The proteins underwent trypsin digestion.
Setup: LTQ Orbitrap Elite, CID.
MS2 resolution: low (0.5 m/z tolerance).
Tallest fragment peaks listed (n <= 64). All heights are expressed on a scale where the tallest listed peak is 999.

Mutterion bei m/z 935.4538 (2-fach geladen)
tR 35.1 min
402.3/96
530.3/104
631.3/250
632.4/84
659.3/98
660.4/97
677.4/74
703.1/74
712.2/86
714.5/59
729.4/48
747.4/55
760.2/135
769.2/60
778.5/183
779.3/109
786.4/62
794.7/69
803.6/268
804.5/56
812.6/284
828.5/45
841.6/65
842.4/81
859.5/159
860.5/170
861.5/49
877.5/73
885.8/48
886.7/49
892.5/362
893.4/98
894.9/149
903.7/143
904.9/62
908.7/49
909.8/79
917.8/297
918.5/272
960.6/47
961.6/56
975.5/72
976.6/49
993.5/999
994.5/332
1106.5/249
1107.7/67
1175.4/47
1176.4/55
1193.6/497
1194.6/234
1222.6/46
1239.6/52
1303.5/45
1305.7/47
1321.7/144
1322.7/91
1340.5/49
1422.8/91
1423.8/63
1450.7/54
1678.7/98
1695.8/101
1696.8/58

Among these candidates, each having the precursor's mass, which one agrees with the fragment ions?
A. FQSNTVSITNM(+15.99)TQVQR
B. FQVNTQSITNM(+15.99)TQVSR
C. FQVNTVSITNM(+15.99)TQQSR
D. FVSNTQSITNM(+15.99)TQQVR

D (FVSNTQSITNM(+15.99)TQQVR).

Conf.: good
Peaks accounted for: 402.3 = y3; 530.3 = y4; 631.3 = y5; 632.4 = y5 isotope; 659.3 = b6-H2O; 677.4 = b6; 747.4 = b7-NH3; 778.5 = y6; 779.3 = y6 isotope; 803.6 = y14-H2O(2+); 812.6 = y14(2+); 859.5 = b8-H2O; 860.5 = b8-NH3; 861.5 = b8-NH3 isotope; 877.5 = b8; 892.5 = y7; 893.4 = y7 isotope; 960.6 = b9-H2O; 961.6 = b9-NH3; 975.5 = y8-H2O; 993.5 = y8; 994.5 = y8 isotope; 1106.5 = y9; 1107.7 = y9 isotope; 1193.6 = y10; 1194.6 = y10 isotope; 1222.6 = b11-NH3; 1239.6 = b11; 1321.7 = y11; 1322.7 = y11 isotope; 1340.5 = b12; 1422.8 = y12; 1423.8 = y12 isotope; 1450.7 = b13-H2O; 1678.7 = b15-NH3; 1695.8 = b15; 1696.8 = b15 isotope